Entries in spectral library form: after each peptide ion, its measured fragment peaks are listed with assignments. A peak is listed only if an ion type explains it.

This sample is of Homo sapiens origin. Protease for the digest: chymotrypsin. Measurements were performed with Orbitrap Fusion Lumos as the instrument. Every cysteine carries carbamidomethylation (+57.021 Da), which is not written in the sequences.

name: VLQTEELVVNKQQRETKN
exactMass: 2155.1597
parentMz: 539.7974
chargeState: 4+
moz: [101.071, 102.055, 133.061, 185.165, 203.103, 213.160, 230.113, 231.098, 242.150, 259.092, 507.281, 516.283, 572.302, 573.301, 598.991, 605.987, 614.326, 622.837, 648.680, 663.857, 672.372, 686.366, 686.704, 728.912, 784.422, 784.925, 793.434, 849.445, 857.958, 899.969, 903.463, 908.480, 963.999]
h: [146, 77, 128, 999, 106, 317, 61, 116, 166, 53, 197, 82, 73, 177, 102, 219, 74, 326, 69, 85, 328, 57, 96, 289, 63, 81, 270, 63, 221, 65, 57, 365, 80]
assignment: ["imm(Q)", "imm(E)", "y1", "a2", "int(TE-CO)", "b2", "int(QT)", "int(TE)", "int(LQ)", "int(EE)", "y8-H2O^2+", "y8^2+", "y14^3+", "y9^2+", "b15^3+", "y15^3+", "y10-NH3^2+", "y10^2+", "y16^3+", "y11-NH3^2+", "y11^2+", "y17^3+", "y17^3+ M+1", "y12^2+", "y13-H2O^2+", "y13-NH3^2+", "y13^2+", "y14-NH3^2+", "y14^2+", "y15-NH3^2+", "y7", "y15^2+", "y16-NH3^2+"]
Match probability: 99%